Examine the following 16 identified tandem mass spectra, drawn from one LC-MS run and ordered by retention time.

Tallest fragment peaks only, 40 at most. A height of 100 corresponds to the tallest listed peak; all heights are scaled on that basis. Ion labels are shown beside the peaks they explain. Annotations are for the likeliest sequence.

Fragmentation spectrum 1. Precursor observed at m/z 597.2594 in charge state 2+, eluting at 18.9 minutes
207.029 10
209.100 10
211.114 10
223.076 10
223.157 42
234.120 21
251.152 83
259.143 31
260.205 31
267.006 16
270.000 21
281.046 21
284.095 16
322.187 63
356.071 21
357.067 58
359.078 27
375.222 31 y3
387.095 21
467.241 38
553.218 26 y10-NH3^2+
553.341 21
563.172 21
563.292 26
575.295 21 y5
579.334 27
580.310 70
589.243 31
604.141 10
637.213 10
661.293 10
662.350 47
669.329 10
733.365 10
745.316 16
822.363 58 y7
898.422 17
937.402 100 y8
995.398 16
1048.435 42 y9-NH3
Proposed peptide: AGQDC[Carbamidomethyl]SAEDIK
Posterior probability: 90%
Elemental formula: C46H76N14O21S
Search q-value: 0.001
Residues whose order the peaks leave open: A1-Q3, C5-S6, A7-E8, D9-K11

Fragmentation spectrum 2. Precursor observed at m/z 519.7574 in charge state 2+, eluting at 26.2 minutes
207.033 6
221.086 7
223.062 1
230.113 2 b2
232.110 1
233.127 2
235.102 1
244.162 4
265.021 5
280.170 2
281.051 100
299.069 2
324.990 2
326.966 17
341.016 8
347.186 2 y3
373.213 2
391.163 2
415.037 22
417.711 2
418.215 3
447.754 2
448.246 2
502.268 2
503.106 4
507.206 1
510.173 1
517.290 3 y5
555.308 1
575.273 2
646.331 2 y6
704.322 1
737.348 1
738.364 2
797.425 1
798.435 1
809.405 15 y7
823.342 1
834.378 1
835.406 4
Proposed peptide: TQYEGIAEK
Posterior probability: 90%
Elemental formula: C45H71N11O17
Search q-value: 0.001
Residues whose order the peaks leave open: T1-Q2, G5-I6, A7-K9

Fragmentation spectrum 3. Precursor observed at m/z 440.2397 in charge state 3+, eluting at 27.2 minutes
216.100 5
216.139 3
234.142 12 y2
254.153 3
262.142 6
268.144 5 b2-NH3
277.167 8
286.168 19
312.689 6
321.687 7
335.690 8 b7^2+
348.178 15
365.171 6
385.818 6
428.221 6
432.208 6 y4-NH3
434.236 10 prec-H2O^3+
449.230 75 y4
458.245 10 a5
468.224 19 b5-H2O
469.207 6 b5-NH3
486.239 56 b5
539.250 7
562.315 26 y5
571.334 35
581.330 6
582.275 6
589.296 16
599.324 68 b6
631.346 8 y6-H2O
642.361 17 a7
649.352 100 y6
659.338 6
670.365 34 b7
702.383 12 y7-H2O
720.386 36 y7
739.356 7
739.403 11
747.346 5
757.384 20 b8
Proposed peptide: QRGGSLASITNSK
Posterior probability: 99%
Elemental formula: C53H95N19O20
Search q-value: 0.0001
Residues whose order the peaks leave open: Q1-S5, T10-N11, S12-K13

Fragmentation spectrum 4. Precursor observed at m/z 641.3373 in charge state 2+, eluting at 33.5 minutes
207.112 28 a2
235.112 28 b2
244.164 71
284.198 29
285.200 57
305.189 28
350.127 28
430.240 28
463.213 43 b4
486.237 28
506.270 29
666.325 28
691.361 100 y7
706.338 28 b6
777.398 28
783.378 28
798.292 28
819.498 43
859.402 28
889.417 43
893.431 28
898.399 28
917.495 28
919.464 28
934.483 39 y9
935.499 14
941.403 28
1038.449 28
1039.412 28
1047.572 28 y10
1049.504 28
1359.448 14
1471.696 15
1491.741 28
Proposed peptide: YALDKDASLSAK
Posterior probability: 90%
Elemental formula: C56H92N14O20
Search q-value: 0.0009
Residues whose order the peaks leave open: Y1-A2, A7-K12

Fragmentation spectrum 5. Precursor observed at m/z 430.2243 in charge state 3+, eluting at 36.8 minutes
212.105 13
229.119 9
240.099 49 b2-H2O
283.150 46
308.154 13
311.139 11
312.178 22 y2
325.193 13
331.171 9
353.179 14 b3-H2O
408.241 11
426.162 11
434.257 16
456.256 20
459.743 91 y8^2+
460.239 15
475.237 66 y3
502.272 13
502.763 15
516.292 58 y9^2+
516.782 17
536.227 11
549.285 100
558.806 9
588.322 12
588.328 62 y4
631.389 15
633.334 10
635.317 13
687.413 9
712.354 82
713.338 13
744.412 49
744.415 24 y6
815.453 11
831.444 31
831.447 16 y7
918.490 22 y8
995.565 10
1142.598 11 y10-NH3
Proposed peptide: EQLSSGVLYHR
Posterior probability: 99%
Elemental formula: C56H89N17O18
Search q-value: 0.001
Residues whose order the peaks leave open: E1-Q2, G6-V7, H10-R11

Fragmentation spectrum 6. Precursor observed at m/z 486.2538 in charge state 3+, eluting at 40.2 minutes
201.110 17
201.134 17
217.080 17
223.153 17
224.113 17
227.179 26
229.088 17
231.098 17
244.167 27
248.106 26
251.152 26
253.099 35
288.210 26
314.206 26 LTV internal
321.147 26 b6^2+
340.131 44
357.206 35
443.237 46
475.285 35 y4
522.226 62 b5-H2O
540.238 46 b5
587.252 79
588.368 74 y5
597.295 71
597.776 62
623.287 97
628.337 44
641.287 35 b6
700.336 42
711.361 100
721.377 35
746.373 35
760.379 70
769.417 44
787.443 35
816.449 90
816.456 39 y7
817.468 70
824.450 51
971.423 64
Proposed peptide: DHSTVTPMLTVQK
Posterior probability: 90%
Elemental formula: C62H105N17O21S
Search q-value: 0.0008
Residues whose order the peaks leave open: D1-V5, P7-M8, T10-K13

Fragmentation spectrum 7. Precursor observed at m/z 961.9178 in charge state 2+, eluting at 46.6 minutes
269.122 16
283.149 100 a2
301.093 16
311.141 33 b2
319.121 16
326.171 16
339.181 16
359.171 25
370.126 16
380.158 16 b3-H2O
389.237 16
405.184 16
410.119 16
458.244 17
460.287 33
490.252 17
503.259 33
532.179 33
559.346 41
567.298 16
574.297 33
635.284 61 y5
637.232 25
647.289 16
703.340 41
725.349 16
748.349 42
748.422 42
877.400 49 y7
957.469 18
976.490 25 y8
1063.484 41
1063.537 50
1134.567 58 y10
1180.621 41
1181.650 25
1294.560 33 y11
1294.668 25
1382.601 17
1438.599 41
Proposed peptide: YFSSGSC[Carbamidomethyl]ASVELTEEEK
Posterior probability: 90%
Elemental formula: C81H123N19O33S
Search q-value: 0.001
Residues whose order the peaks leave open: Y1-F2, S3-S6, A8-S9, E11-L12, T13-K17

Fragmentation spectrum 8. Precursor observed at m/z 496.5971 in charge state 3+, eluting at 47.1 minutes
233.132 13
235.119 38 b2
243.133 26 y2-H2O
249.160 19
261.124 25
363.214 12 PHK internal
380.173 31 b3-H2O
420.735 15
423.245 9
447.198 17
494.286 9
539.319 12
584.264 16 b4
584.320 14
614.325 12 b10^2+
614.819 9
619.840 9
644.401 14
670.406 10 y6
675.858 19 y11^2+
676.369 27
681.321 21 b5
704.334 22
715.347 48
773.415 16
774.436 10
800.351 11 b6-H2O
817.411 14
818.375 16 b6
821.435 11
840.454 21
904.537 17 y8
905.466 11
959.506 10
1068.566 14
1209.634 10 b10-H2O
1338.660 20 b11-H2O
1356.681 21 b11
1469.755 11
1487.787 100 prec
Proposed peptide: HPYWPHKPIAEL
Posterior probability: 99%
Elemental formula: C73H102N18O16
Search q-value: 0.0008
Residues whose order the peaks leave open: Y3-W4, K7-A10

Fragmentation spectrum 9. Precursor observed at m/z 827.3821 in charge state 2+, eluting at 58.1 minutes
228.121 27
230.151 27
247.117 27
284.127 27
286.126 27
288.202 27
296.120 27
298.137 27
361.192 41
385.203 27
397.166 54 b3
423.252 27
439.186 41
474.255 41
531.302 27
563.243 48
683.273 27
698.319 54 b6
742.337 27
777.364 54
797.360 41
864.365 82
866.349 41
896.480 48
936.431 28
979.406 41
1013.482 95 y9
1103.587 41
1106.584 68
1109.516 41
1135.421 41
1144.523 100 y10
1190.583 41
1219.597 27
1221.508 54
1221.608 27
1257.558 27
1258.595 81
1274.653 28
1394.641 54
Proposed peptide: VC[Carbamidomethyl]HLMGMSVTDFTR
Posterior probability: 90%
Elemental formula: C69H112N20O21S3
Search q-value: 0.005
Residues whose order the peaks leave open: V1-H3, M7-R14

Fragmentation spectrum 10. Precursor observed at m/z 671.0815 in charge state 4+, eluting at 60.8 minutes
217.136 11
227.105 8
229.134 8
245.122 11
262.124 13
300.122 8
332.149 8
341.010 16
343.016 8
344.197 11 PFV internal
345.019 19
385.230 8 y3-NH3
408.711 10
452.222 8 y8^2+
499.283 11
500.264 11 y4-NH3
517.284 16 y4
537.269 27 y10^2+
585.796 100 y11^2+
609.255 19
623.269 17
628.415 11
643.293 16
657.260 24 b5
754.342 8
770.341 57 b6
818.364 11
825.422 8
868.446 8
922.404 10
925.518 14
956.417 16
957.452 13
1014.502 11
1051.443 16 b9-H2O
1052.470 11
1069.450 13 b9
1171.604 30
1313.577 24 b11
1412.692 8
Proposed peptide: FNEEHIPDSPFVVPVASPSDDARR
Posterior probability: 90%
Elemental formula: C118H177N33O39
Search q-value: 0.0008
Residues whose order the peaks leave open: F1-H5, P7-S9, P10-F11, V15-A16, S17-D20, D21-R24

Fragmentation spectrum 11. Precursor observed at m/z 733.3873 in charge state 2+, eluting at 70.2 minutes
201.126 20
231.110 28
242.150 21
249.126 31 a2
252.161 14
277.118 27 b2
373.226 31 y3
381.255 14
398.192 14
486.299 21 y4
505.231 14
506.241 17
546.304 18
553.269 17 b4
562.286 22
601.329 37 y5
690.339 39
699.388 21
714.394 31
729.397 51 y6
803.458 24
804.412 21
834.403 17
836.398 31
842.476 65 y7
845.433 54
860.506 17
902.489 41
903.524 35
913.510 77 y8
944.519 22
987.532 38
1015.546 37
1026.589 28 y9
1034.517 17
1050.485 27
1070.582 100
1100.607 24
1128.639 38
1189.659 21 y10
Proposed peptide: EFYLAIQDLPTR
Posterior probability: 99%
Elemental formula: C68H104N16O20
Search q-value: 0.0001
Residues whose order the peaks leave open: E1-F2, P10-R12

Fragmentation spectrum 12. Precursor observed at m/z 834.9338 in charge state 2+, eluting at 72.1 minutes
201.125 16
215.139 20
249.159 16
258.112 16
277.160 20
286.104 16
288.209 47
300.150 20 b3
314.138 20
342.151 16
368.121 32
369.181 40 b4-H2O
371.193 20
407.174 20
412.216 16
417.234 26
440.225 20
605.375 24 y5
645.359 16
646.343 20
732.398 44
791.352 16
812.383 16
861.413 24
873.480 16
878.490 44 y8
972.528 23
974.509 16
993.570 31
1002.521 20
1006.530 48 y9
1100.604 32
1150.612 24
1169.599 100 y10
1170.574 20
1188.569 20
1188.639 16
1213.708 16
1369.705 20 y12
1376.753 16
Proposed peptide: AIDSIYQGTDFLGIR
Posterior probability: 90%
Elemental formula: C75H117N19O24
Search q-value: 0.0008
Residues whose order the peaks leave open: A1-D3, S4-I5, G8-D10, F11-R15

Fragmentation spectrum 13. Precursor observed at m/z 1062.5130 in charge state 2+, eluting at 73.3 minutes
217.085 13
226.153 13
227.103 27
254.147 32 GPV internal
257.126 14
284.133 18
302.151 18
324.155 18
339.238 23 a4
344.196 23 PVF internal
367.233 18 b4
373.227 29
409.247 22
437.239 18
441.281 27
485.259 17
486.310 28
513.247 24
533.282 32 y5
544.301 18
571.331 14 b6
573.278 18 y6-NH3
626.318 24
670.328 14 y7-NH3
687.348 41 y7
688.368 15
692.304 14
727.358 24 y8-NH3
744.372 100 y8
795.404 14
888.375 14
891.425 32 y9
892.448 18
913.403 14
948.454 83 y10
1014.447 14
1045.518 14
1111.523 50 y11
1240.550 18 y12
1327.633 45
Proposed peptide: LGPVFGPESEYGFGPGPFGGR
Posterior probability: 90%
Elemental formula: C100H138N24O28
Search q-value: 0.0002
Residues whose order the peaks leave open: L1-V4, F5-G6, P7-S9, P15-G16, P17-R21

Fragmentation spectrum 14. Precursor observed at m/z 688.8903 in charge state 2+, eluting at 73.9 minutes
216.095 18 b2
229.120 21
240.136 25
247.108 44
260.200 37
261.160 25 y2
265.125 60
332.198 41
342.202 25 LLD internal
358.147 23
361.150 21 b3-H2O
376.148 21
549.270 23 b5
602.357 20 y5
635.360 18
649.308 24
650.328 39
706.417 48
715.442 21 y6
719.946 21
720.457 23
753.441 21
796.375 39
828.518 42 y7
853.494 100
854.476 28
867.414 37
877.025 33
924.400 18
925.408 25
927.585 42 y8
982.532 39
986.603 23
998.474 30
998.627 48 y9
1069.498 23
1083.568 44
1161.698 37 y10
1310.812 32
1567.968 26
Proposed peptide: NTYAVLLDIINK
Posterior probability: 99%
Elemental formula: C63H105N15O19
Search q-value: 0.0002
Residues whose order the peaks leave open: N1-T2, D8-I10, N11-K12

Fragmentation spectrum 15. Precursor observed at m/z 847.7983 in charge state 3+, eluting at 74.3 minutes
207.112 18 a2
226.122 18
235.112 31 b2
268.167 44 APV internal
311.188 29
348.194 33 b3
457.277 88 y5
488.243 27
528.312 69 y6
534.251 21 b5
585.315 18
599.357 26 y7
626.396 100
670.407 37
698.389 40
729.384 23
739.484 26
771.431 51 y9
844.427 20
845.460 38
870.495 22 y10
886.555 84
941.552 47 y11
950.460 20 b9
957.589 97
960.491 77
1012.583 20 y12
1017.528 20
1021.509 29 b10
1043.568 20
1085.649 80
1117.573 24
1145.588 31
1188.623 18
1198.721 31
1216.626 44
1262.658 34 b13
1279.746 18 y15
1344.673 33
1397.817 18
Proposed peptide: AYLADPTAFAVAAPVAAAVTAAAPAAAK
Posterior probability: 90%
Elemental formula: C117H185N29O34
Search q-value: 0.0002
Residues whose order the peaks leave open: A1-Y2, A4-D5, P6-F9, V11-A13, P14-A16, T20-A21, P24-K28

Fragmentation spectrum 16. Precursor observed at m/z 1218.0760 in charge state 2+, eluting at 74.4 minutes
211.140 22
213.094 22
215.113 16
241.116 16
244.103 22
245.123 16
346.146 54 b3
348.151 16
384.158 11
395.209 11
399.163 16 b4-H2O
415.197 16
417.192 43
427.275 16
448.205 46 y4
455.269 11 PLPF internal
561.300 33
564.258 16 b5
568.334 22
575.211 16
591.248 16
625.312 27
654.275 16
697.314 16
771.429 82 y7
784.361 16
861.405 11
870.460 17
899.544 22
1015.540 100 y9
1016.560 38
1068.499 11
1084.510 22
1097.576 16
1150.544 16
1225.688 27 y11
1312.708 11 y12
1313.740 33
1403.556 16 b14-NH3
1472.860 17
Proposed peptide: DVMAFNSDGADSPLPFPIIADDK
Posterior probability: 90%
Elemental formula: C108H163N25O37S
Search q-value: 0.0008
Residues whose order the peaks leave open: D1-M3, A4-F5, N6-D11, P13-L14, P15-F16, P17-I19, A20-K23

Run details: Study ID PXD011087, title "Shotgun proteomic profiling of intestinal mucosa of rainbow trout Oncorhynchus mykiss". In terms of species, the sample is from Oncorhynchus mykiss. The protease used was trypsin. Instrument used: TripleTOF 5600.